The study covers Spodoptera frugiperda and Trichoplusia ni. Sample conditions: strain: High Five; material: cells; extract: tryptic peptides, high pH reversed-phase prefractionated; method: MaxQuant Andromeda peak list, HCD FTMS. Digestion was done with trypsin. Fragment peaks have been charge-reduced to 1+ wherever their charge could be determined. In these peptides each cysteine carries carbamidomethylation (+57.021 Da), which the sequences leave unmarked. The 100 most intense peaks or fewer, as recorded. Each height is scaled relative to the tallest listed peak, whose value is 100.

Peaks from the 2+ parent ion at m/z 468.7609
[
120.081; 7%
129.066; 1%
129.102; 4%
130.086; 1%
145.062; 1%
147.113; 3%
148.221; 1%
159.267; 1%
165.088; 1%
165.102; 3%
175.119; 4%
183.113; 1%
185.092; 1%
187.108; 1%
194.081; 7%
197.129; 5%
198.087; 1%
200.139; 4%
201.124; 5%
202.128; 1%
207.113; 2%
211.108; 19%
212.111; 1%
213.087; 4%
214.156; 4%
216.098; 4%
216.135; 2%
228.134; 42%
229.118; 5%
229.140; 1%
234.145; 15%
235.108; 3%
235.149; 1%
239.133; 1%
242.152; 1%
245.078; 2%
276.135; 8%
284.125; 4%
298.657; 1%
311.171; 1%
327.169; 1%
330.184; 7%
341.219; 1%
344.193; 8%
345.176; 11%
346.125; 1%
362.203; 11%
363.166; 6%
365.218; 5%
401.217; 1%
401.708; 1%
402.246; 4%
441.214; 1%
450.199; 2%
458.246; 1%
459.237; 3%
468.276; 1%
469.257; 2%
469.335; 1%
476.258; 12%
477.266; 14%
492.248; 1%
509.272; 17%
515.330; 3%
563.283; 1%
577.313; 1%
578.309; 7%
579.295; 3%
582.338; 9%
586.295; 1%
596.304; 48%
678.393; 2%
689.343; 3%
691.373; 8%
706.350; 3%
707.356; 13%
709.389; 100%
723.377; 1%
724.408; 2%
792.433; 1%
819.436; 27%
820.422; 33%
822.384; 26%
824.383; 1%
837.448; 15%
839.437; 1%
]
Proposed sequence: VQLSFQSK
ID confidence: almost certain
Next best: n/a
Modified residues: none
Elemental formula: C42H69N11O13
Calculated monoisotopic mass: 935.5076 Da
Precursor error: -0.4 ppm
Bonds covered: 7 of 7
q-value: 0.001
Protein: Apoptosis inhibitor 5 (LOC113508414, A0A7E5X3L8)
Taxon: Trichoplusia ni
Fragment ions: y6 709.389, y5 596.304, b2 228.134, y7-NH3 820.422, y7-H2O 819.436, b2-NH3 211.108, y4 509.272, y2 234.145, y7 837.448, y3-NH3 345.176, y3 362.203, int FQ 276.135, y3-H2O 344.193, y6-H2O 691.373, imm. F 120.081, int SFQ 363.166, int LS 201.124, int QL-CO 214.156, int QS 216.098, y1-H2O 129.102, a2 200.139, y1 147.113, int SF 235.108, y2-H2O 216.135, int SF-CO 207.113, int SFQS 450.199, int LS isotope 202.128, y2 isotope 235.149, y1-NH3 130.086, y4-NH3 492.248, y5++ 298.657, int QL 242.152, int LS-H2O 183.113, int QS-H2O 198.087, b3 341.219, b2 isotope 229.140, b2-NH3 isotope 212.111